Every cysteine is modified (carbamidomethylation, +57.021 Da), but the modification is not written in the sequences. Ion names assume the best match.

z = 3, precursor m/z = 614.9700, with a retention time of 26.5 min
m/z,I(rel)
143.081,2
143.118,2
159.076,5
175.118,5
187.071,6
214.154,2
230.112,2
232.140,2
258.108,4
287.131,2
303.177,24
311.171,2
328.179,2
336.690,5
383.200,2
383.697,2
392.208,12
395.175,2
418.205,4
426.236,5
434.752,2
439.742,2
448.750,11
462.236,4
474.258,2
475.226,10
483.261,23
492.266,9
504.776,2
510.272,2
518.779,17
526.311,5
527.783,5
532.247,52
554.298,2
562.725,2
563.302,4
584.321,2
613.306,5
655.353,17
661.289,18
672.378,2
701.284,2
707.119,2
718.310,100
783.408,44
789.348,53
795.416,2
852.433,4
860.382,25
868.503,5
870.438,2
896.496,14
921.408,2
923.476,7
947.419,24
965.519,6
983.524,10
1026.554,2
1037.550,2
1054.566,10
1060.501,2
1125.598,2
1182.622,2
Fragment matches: 175.118 y1, 232.140 y2, 303.177 y3, 418.205 y4, 475.226 y5, 532.247 y6, 661.289 y7, 718.310 y8, 789.348 y9, 395.175 y9++, 860.382 y10, 947.419 y11, 1060.501 y12, 526.311 b4, 655.353 b5, 328.179 b5++, 783.408 b6, 392.208 b6++, 896.496 b7, 448.750 b7++, 983.524 b8, 492.266 b8++, 1054.566 b9, 527.783 b9++, 1125.598 b10, 563.302 b10++, 1182.622 b11, 701.284 y8-NH3, 383.200 b6-H2O++, 383.697 b6-NH3++, 439.742 b7-H2O++, 965.519 b8-H2O, 483.261 b8-H2O++, 518.779 b9-H2O++, 554.298 b10-H2O++, 143.118 a1, 868.503 a7, 143.081 internal AA, 159.076 internal SA, 187.071 internal GE, 230.112 internal SAA, 258.108 internal EQ
Proposed peptide: [+42.0106]-KRQAEQLSAAGEGGDAGR
Match confidence: 0.90
Other contenders: -
Modified residues: acetylation on the N-terminus
Formula: C73H123N27O29
Calculated mass: 1841.8980 Da
Matched intensity: 90%
Backbone bonds with an ion: 14 of 17
Order taken from the database: K1-A4

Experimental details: Sample species: Homo sapiens. Digestion enzyme: trypsin. Method used for fragmentation: HCD.